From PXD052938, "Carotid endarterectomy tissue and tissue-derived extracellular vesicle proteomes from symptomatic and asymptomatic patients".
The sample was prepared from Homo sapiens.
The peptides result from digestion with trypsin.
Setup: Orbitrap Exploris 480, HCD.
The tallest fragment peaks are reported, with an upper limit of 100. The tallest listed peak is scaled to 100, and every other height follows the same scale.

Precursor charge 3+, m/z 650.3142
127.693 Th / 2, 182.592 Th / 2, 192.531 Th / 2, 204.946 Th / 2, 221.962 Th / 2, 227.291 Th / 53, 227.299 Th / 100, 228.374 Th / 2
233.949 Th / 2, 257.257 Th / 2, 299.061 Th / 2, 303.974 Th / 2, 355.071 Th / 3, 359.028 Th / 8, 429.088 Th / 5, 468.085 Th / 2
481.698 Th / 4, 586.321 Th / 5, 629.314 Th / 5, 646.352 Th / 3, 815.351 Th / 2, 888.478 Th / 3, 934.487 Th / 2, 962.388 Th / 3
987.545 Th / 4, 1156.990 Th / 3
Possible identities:
1. EERGDEVM[Oxidation]VELAENGKK, good
Modifications: oxidation on M8
Chemical formula: C79H133N23O32S
Calculated monoisotopic mass: 1947.9208 Da
Precursor error: +0.0 ppm
Cleavages seen: 4 of 16
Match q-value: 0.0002
Protein match: Myosin-10 (MYH10, P35580)
Protein's organism: Homo sapiens
Measured neutral mass: 1947.921 Da
Residues the ladder does not order: E1-V7, E10-L11, A12-K17
Interpreted peaks: 481.698 is b8++, 646.352 is y6, 815.351 is b7, 888.478 is y8, 962.388 is b8, 987.545 is y9